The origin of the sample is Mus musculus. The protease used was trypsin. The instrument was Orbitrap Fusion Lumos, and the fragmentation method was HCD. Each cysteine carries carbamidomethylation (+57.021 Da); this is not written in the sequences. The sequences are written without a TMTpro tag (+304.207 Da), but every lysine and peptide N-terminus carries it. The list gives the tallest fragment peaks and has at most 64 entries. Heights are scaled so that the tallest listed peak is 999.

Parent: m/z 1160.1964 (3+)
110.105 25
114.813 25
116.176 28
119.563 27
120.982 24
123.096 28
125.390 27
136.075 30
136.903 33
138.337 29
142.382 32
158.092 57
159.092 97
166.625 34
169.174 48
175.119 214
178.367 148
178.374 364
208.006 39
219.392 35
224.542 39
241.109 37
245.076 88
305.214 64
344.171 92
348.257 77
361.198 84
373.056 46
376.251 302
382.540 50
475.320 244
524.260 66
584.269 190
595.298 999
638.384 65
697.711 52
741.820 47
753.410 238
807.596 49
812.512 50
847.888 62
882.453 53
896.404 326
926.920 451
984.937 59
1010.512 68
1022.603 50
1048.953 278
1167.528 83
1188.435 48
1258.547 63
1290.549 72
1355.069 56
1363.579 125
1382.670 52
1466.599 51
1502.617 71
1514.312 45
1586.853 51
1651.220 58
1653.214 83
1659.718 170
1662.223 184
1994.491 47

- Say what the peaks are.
  136.08 is Imm-Y, 158.09 is y1-NH3, 159.09 is Imm-W, 175.12 is y1, 245.08 is int DE, 305.21 is whole tag, 344.17 is y2-NH3, 348.26 is a1, 361.20 is y2, 376.25 is b1, 475.32 is b2, 524.26 is y3, 584.27 is y8^2, 595.30 is y4, 638.38 is b3, 753.41 is b4, 847.89 is y13^2, 882.45 is b5, 896.40 is y6, 926.92 is y15^2, 1010.51 is b6, 1048.95 is y17^2, 1167.53 is y8, 1290.55 is y22-NH3^2, 1355.07 is y23-NH3^2, 1363.58 is y23^2, 1382.67 is b10

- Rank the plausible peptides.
  AVYDEQGTVDEDSAGLNQDRDWDAYWR - 0.99